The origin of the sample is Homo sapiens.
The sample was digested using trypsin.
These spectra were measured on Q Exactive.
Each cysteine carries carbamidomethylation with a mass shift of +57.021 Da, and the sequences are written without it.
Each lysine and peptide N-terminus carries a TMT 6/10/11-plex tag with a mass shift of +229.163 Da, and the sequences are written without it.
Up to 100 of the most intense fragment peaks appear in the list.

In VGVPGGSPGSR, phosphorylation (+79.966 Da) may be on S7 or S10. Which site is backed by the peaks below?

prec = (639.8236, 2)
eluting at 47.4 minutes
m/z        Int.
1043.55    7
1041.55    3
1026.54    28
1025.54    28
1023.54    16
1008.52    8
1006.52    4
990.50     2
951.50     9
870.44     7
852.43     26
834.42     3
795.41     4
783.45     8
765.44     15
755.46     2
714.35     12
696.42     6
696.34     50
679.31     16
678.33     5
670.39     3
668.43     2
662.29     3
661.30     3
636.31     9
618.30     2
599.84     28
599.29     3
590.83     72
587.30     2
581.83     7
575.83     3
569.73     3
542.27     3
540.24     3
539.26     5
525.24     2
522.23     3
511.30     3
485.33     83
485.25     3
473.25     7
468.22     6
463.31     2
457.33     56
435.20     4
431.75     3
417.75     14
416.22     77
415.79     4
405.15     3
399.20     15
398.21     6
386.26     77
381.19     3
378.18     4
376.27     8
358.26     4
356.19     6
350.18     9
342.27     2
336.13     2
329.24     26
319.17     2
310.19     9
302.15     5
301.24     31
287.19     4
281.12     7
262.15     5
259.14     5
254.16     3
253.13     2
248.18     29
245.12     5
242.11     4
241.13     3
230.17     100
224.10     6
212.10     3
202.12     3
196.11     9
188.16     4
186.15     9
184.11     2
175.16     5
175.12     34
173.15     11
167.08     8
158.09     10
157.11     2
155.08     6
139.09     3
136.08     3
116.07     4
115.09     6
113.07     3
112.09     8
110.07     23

Site = S7; peptide = VGVPGGS(ph)PGSR. y2 at 262.15, y3 at 319.17 and y4 at 416.22 will fit S7 but will not fit S10.

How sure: 0.99
Marked peaks:
- immonium R-NH3, 112.09
- internal-PG, 155.08
- y1-H2O, 157.11
- y1-NH3, 158.09
- y1, 175.12
- internal-PGG, 212.10
- internal-PGS-H2O, 224.10
- intact tag, 230.17
- internal-PGS, 242.11
- y2-NH3, 245.12
- y2, 262.15
- a1, 301.24
- y3-NH3, 302.15
- y3, 319.17
- b1, 329.24
- a2, 358.26
- b2, 386.26
- y4-H2O, 398.21
- y4-NH3, 399.20
- y4, 416.22
- a3, 457.33
- b3, 485.33
- y6-H3PO4, 542.27
- precursor-H3PO4++, 590.83
- y7-H3PO4, 599.29
- a6, 668.43
- y8-H3PO4, 696.34
- b6, 696.42
- b7-H3PO4, 765.44
- y9-H3PO4, 795.41
- y10-H3PO4, 852.43